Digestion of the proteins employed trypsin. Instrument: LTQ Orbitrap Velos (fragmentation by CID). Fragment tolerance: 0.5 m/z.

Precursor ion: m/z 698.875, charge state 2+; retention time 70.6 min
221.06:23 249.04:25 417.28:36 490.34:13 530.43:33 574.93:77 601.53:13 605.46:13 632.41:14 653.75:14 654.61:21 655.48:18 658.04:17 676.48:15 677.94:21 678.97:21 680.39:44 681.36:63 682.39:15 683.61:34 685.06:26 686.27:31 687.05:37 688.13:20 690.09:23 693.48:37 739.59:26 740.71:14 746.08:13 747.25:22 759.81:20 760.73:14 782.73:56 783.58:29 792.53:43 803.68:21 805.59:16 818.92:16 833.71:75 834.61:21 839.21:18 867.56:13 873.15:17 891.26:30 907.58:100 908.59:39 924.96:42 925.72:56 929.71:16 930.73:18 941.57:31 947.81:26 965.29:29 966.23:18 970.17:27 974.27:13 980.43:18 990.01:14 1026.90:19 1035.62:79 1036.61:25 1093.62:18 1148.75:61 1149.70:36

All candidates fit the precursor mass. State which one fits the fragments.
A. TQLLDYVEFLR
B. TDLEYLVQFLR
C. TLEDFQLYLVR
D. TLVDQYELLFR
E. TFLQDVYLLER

Selected: E, TFLQDVYLLER.

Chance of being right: 99%
Peak annotations: y3 (417.28), b4 (490.34), y4 (530.43), y9²⁺ (574.93), b5 (605.46), y5-NH3 or a6 (676.48), parent-H2O²⁺ (690.09), y5 (693.48), y6 (792.53), b7 (867.56), y7 (907.58), y7+i (908.59), y8 (1035.62), y8+i (1036.61), b9 (1093.62), y9 (1148.75), y9+i (1149.70)